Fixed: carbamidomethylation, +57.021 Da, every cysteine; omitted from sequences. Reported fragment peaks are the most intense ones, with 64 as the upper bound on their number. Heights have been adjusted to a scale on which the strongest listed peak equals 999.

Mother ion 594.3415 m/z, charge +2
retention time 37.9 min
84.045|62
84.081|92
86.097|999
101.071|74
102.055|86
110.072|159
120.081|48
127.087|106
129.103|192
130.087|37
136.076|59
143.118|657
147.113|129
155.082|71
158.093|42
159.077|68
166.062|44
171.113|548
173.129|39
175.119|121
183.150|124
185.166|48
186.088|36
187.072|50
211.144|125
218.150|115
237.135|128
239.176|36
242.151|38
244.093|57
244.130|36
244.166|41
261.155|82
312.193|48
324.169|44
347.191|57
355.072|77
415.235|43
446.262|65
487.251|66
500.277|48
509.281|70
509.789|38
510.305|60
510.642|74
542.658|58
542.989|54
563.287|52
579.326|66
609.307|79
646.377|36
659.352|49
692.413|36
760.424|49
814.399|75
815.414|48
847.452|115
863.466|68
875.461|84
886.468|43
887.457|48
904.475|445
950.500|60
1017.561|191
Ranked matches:
- GLLRIM[+15.9949]M[+15.9949]PPK, 0.65
Precursor neutral mass: 1186.668 Da
Assignments: 84.08: imm. K-NH3 | 86.10: imm. L/I | 129.10: y1-H2O | 130.09: y1-NH3 | 143.12: a2 | 147.11: y1 | 171.11: b2 | 244.17: y2 | 509.28: y8++ | 847.45: b7 | 887.46: y7-NH3 | 904.48: y7 | 1017.56: y8

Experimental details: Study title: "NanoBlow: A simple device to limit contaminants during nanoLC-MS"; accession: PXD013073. The sample comes from Mus musculus. Digestion was done with trypsin. Instrument used: Q Exactive. Fragmentation used: HCD.